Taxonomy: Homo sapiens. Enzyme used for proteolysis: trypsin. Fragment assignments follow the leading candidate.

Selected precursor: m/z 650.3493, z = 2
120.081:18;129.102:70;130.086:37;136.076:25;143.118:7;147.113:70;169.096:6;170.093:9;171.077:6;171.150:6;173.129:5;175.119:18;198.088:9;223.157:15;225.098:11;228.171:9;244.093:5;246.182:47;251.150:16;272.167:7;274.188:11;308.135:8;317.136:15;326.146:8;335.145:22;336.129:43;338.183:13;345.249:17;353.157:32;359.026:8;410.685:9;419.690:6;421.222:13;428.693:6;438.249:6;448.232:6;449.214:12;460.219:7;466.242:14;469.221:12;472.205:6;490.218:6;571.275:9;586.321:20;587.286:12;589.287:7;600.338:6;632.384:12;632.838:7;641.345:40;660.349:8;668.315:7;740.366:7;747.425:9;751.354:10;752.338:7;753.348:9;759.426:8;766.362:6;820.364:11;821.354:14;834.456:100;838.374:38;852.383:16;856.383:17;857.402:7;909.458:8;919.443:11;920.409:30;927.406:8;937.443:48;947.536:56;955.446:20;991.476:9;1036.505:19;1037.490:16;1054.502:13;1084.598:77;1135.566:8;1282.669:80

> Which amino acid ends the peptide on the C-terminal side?
Lysine, written K.

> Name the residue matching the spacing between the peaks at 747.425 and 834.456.
Between the peaks lies a gap of 87.031, matching serine (S), for which the residue mass is 87.032.

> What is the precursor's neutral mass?
The calculation (m/z − 1.00728) × 2 returns 1298.684 Da.

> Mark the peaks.
147.113 y1 | 246.182 y2 | 345.249 y3 | 747.425 y7 | 834.456 y8 | 947.536 y9 | 1084.598 y10 | 586.321 y11++ | 353.157 b3 | 466.242 b4 | 856.383 b8 | 428.693 b8++ | 955.446 b9 | 129.102 y1-H2O | 130.086 y1-NH3 | 228.171 y2-H2O | 198.088 b2-H2O | 335.145 b3-H2O | 336.129 b3-NH3 | 448.232 b4-H2O | 449.214 b4-NH3 | 838.374 b8-H2O | 419.690 b8-H2O++ | 937.443 b9-H2O | 469.221 b9-H2O++ | 1036.505 b10-H2O | 1037.490 b10-NH3 | 1135.566 b11-H2O | 438.249 a4 | 641.345 p-H2O++ | 223.157 int(HI-CO) | 225.098 int(SH) | 251.150 int(HI) | 338.183 int(SHI)

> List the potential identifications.
QSHISDTSVVVK (prob. 99%)

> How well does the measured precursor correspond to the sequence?
Theoretical m/z 650.3488; mass error +0.8 ppm.